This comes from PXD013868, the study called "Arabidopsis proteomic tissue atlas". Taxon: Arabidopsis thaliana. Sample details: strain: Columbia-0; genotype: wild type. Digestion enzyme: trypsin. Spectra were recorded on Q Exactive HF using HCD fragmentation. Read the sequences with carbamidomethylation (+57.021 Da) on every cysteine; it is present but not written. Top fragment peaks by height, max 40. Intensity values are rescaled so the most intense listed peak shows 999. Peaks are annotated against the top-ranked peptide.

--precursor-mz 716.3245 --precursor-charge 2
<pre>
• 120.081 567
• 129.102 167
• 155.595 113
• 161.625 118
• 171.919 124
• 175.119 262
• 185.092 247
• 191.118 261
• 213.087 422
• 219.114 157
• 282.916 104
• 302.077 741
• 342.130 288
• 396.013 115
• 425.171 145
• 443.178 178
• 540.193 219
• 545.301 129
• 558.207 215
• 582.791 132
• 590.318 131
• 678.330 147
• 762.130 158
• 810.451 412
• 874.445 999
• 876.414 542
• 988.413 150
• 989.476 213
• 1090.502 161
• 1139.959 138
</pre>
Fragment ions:
175.119 y1+ +R
678.330 y5+
874.445 y7+ +PV
989.476 y8+ +D
213.087 b2+ +DP
342.130 b3+ +E
443.178 b4+ +T
558.207 b5+ +D
810.451 y7-CH4SO+
425.171 b4-H2O+
540.193 b5-H2O+
185.092 a2+
Sequence: DPETDPVVQM(+15.99)ER
ID confidence: 99%
Elemental formula: C58H94N16O24S | Theoretical neutral mass: 1430.6348 Da | Error: -0.2 ppm | Intensity explained: 48% | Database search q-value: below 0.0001